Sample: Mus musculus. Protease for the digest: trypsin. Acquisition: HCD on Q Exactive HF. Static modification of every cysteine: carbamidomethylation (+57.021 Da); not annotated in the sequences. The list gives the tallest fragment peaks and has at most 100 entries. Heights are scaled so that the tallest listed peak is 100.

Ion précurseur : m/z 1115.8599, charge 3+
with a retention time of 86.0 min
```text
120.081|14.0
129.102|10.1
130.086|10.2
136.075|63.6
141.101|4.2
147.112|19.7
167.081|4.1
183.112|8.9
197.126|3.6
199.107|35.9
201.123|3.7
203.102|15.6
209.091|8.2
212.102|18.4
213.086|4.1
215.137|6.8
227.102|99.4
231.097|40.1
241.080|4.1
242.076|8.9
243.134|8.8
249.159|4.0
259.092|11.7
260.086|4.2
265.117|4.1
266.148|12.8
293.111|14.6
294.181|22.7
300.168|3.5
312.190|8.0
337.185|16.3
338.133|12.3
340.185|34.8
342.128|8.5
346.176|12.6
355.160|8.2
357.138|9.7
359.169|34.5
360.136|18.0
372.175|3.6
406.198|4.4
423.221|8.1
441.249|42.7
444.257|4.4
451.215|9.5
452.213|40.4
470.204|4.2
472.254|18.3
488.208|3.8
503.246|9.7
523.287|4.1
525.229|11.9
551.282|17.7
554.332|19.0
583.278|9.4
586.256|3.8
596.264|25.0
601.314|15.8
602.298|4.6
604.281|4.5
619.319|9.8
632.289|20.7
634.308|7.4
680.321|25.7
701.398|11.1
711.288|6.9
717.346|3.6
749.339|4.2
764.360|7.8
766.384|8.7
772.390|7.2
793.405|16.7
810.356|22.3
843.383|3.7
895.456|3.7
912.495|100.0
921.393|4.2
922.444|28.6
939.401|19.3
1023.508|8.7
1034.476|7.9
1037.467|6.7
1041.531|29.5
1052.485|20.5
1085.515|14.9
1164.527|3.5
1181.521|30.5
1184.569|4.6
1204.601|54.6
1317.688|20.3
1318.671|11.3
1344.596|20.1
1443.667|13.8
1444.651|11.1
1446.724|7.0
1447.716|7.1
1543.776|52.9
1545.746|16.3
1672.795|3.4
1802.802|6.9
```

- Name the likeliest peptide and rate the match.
  * GSDPPAADVEIEYVTEEPEIYEPNFIFFK [near certain]

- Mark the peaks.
  F immonium: 120.081
y1-H2O: 129.102
y1-NH3: 130.086
Y immonium: 136.075
y1: 147.112
VT-H2O internal: 183.112
EP-CO internal: 199.107
VT internal: 201.123
TE-CO internal: 203.102
EP-H2O internal: 209.091
PN internal: 212.102
DP internal: 213.086
EI-CO internal: 215.137
EP internal: 227.102
TE internal: 231.097
EE-H2O internal: 241.080
b3-H2O: 242.076
EI internal: 243.134
EE internal: 259.092
b3: 260.086
EY-CO internal: 265.117
PPA internal: 266.148
EY internal: 293.111
y2: 294.181
PPAA internal: 337.185
PEI internal: 340.185
TEE-H2O internal: 342.128
PAAD internal: 355.160
b4: 357.138
PNF internal: 359.169
TEE internal: 360.136
EIE internal: 372.175
IEY internal: 406.198
y3: 441.249
PPAAD internal: 452.213
PNFI internal: 472.254
EPNF internal: 488.208
PEIY internal: 503.246
b6: 525.229
PPAADV internal: 551.282
y4: 554.332
b7: 596.264
PNFIF internal: 619.319
PEIYE internal: 632.289
y5: 701.398
b8: 711.288
PNFIFF internal: 766.384
y12++: 772.390
b9: 810.356
y7-NH3: 895.456
y7: 912.495
b10-H2O: 921.393
b10: 939.401
b11-H2O: 1034.476
y8: 1041.531
b11: 1052.485
b12: 1181.521
y9: 1204.601
y10: 1317.688
b13: 1344.596
b14: 1443.667
y11: 1446.724
y11 M+1: 1447.716
y12: 1543.776
y13: 1672.795
b17: 1802.802

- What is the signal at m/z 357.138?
  Ion: b4. m/z: 357.138. Corresponds to the first 4 residues (GSDP), charge 1+.

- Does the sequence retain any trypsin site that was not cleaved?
  No missed cleavages.